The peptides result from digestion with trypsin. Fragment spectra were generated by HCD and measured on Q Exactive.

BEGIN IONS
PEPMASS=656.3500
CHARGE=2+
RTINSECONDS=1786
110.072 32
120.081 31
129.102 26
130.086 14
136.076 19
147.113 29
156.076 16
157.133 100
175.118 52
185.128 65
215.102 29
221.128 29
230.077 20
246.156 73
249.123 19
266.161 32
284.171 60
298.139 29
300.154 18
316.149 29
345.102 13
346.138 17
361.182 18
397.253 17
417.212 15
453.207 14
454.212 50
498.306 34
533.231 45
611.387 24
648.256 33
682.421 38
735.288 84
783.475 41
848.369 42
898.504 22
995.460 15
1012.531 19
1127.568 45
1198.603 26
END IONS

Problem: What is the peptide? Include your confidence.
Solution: IADNDTALTLHK, probability 0.99

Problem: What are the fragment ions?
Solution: H immonium (110.07), y1-H2O (129.10), y1-NH3 (130.09), y1 (147.11), a2 (157.13), b2 (185.13), DN internal (230.08), y2-H2O (266.16), y2 (284.17), b3 (300.15), DND internal (345.10), y3 (397.25), y4 (498.31), y5 (611.39), y6 (682.42), y7 (783.48), y8 (898.50), y9 (1012.53), y10 (1127.57), y11 (1198.60)

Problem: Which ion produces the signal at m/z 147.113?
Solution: The ion at m/z 147.113 is y1, corresponding to the last residue (K), charge 1+.

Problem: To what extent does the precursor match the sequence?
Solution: By calculation the m/z is 656.3488, which means an error of +1.8 ppm.